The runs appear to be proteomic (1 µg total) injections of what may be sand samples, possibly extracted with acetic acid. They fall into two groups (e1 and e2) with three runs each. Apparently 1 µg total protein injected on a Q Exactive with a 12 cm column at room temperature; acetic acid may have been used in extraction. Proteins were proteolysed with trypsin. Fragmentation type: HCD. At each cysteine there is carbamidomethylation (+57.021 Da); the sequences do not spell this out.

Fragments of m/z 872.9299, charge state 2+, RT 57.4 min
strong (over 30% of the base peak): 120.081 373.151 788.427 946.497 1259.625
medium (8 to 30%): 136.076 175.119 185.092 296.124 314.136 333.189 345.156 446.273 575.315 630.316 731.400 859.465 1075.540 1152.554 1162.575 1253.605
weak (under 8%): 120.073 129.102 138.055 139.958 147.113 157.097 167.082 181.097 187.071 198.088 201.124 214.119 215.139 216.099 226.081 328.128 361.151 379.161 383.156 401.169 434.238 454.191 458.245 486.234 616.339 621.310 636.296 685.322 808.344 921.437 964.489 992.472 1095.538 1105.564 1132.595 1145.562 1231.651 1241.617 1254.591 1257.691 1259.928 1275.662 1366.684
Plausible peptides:
1) [-17.0265]-QNFLPSESAGGVELSAR - 99%
Modified residues: cyclisation to pyroglutamate on the N-terminus | Chemical formula: C75H117N21O27 | Mass error: +1.4 ppm | Explained intensity: 73% | Backbone bonds with an ion: 13 of 16 | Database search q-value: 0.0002
Peak identities:
immonium F	120.081
internal GV-CO	129.102
internal GV	157.097
internal PS-H2O	167.082
y1+	175.119
internal PS	185.092
a2+	198.088
internal LS	201.124
internal GGV	214.119
internal SAG	216.099
b2+	226.081
internal PSE-H2O	296.124
internal PSE	314.136
y3+	333.189
a3+	345.156
b3+	373.151
internal PSES	401.169
y4+	446.273
b4+	486.234
y5+	575.315
y13-H2O++	621.310
y13++	630.316
y7+	731.400
y8+	788.427
y9+	859.465
y10+	946.497
y11+	1075.540
y12+	1162.575
y13-H2O+	1241.617
y13+	1259.625